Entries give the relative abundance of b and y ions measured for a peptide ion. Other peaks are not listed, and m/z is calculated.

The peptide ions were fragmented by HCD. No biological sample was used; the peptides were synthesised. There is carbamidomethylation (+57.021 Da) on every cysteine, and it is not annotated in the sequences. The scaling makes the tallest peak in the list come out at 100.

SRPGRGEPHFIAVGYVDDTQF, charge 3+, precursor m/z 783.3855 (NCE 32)
<pre>
166.0863,17% (y1)
244.1404,7% (b2)
294.1448,14% (y2)
370.6935,7% (b7(2+))
395.1925,2% (y3)
487.7494,11% (b9(2+))
554.3157,2% (b5)
561.2836,21% (b10(2+))
611.3372,2% (b6)
617.8256,28% (b11(2+))
653.3442,47% (b12(2+))
702.8784,40% (b13(2+))
731.3891,92% (b14(2+))
740.3798,9% (b7)
812.9208,100% (b15(2+))
862.4550,37% (b16(2+))
919.9684,56% (b17(2+))
977.4819,96% (b18(2+))
1028.0057,16% (b19(2+))
1092.0350,7% (b20(2+))
</pre>

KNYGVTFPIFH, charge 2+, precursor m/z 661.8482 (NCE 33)
<pre>
156.0768,100% (y1)
243.1452,9% (b2)
303.1452,56% (y2)
406.2085,7% (b3)
416.2292,3% (y3)
454.2372,2% (b8(2+))
463.2299,2% (b4)
513.2820,44% (y4)
562.2984,6% (b5)
660.3504,8% (y5)
663.3461,3% (b6)
761.3981,9% (y6)
810.4145,13% (b7)
860.4665,2% (y7)
907.4672,2% (b8)
917.4880,7% (y8)
1020.5513,5% (b9)
1080.5513,6% (y9)
1167.6198,3% (b10)
1194.5942,4% (y10)
</pre>

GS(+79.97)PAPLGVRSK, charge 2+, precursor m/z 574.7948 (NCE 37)
<pre>
147.1128,9% (y1)
225.0271,1% (b2)
234.1448,1% (y2)
378.7400,15% (y7(2+))
390.2459,2% (y3)
414.2585,1% (y8(2+))
462.7849,1% (y9(2+))
489.3144,2% (y4)
546.3358,17% (y5)
659.4199,10% (y6)
756.4727,100% (y7)
827.5098,29% (y8)
924.5625,2% (y9)
</pre>

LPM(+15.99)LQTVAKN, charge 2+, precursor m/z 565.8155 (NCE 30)
<pre>
133.0608,8% (y1)
211.1441,8% (b2)
261.1557,15% (y2)
332.1928,12% (y3)
358.1795,7% (b3)
431.2613,3% (y4)
460.7471,3% (y8(2+))
471.2636,6% (b4)
509.2735,100% (y9(2+))
532.3090,7% (y5)
599.3221,4% (b5)
660.3675,7% (y6)
700.3698,13% (b6)
773.4516,8% (y7)
799.4382,6% (b7)
870.4753,6% (b8)
920.4870,10% (y8)
1017.5397,5% (y9)
</pre>

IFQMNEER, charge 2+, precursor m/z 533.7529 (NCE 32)
<pre>
175.1190,11% (y1)
261.1598,20% (b2)
304.1616,14% (y2)
389.2183,9% (b3)
403.6767,3% (y6(2+))
433.2041,5% (y3)
477.2109,7% (y7(2+))
547.2471,23% (y4)
678.2875,65% (y5)
806.3461,100% (y6)
953.4146,39% (y7)
</pre>

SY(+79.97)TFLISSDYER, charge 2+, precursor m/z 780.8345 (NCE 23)
<pre>
175.1190,3% (y1)
304.1616,1% (y2)
331.0690,17% (b2)
432.1166,18% (b3)
467.2249,3% (y3)
579.1851,15% (b4)
582.2518,4% (y4)
669.2839,13% (y5)
692.2691,25% (b5)
756.3159,100% (y6)
805.3532,14% (b6)
869.4000,56% (y7)
892.3852,2% (b7)
982.4840,24% (y8)
1129.5524,14% (y9)
1230.6001,16% (y10)
</pre>

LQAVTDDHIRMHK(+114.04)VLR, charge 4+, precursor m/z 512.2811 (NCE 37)
<pre>
175.1190,31% (y1)
242.1499,16% (b2)
288.2030,5% (y2)
313.1870,3% (b3)
387.2714,6% (y3)
435.2558,10% (y9(3+))
473.5981,9% (y10(3+))
511.9404,4% (y11(3+))
527.3085,15% (y7(2+))
545.6230,24% (y12(3+))
583.8506,19% (y8(2+))
602.3248,3% (y14(3+))
629.4093,9% (y4)
652.3801,55% (y9(2+))
709.8935,41% (y10(2+))
766.4683,4% (y5)
767.4070,31% (y11(2+))
817.9308,100% (y12(2+))
867.4650,19% (y13(2+))
897.5087,8% (y6)
902.9836,4% (y14(2+))
</pre>

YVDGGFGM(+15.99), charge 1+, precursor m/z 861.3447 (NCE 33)
<pre>
166.0532,43% (y1)
223.0747,100% (y2)
263.1390,11% (b2)
370.1431,45% (y3)
378.1660,9% (b3)
427.1646,12% (y4)
435.1874,4% (b4)
484.1860,12% (y5)
492.2089,6% (b5)
599.2130,12% (y6)
639.2773,5% (b6)
696.2988,4% (b7)
698.2814,4% (y7)
</pre>

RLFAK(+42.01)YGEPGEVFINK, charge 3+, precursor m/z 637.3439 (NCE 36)
<pre>
147.1128,11% (y1)
261.1557,49% (y2)
270.1924,5% (b2)
329.7054,14% (b5(2+))
374.2398,22% (y3)
417.2609,6% (b3)
439.7478,5% (b7(2+))
452.2504,32% (y8(2+))
488.2980,28% (b4)
504.2691,2% (b8(2+))
521.3082,33% (y4)
620.3766,15% (y5)
658.4035,100% (b5)
749.4192,9% (y6)
806.4407,29% (y7)
821.4669,21% (b6)
878.4883,48% (b7)
903.4935,56% (y8)
1007.5309,50% (b8)
1089.5575,4% (y10)
1290.6477,2% (b11)
</pre>

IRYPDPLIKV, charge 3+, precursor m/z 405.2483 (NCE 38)
<pre>
118.0863,7% (y1)
217.1315,3% (b3(2+))
246.1812,75% (y2)
270.1924,100% (b2)
285.2047,11% (y5(2+))
323.1714,4% (b5(2+))
359.2653,20% (y3)
433.2558,83% (b3)
472.3493,11% (y4)
569.4021,16% (y5)
645.3355,79% (b5)
742.3882,7% (b6)
</pre>

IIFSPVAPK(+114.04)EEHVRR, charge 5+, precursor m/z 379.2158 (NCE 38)
<pre>
175.1190,100% (y1)
215.6479,3% (y3(2+))
227.1754,86% (b2)
284.1773,27% (y4(2+))
331.2201,7% (y2)
348.6986,29% (y5(2+))
374.2438,27% (b3)
388.8793,53% (y8(3+))
413.2199,53% (y6(2+))
430.2885,7% (y3)
461.2758,34% (b4)
534.2889,47% (y7(2+))
558.3286,6% (b5)
567.3474,14% (y4)
582.8152,64% (y8(2+))
618.3338,30% (y9(2+))
667.8680,14% (y10(2+))
696.3900,6% (y5)
825.4326,6% (y6)
</pre>

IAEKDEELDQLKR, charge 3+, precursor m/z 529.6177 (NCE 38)
<pre>
175.1190,79% (y1)
185.1284,41% (b2)
208.6526,4% (y3(2+))
272.6819,5% (y4(2+))
303.2139,38% (y2)
314.1711,3% (b3)
330.1954,13% (y5(2+))
386.7374,13% (y6(2+))
408.1927,2% (b7(2+))
416.2980,40% (y3)
451.2587,5% (y7(2+))
515.7800,4% (y8(2+))
544.3566,97% (y4)
557.2930,7% (b5)
573.2935,24% (y9(2+))
637.3409,63% (y10(2+))
659.3835,100% (y5)
686.3356,6% (b6)
701.8622,17% (y11(2+))
706.8670,3% (b12(2+))
737.3808,35% (y12(2+))
772.4676,57% (y6)
815.3781,22% (b7)
901.5101,39% (y7)
928.4622,3% (b8)
1030.5527,35% (y8)
1043.4891,3% (b9)
1145.5797,69% (y9)
1273.6747,8% (y10)
</pre>

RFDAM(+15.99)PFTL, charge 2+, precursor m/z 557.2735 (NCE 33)
<pre>
132.1019,7% (y1)
233.1496,17% (y2)
319.1418,20% (b5(2+))
367.6682,1% (b6(2+))
419.2037,7% (b3)
477.2708,3% (y4)
490.2408,28% (b4)
491.7262,8% (b8(2+))
637.2762,100% (b5)
881.3975,11% (b7)
982.4451,3% (b8)
</pre>

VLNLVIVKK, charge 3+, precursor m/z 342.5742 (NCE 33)
<pre>
147.1128,33% (y1)
213.1598,91% (b2)
244.1838,2% (y4(2+))
275.2078,97% (y2)
293.7180,2% (y5(2+))
327.2027,100% (b3)
350.2600,2% (y6(2+))
374.2762,56% (y3)
440.2867,20% (b4)
487.3603,66% (y4)
539.3552,3% (b5)
586.4286,50% (y5)
699.5127,21% (y6)
813.5557,14% (y7)
</pre>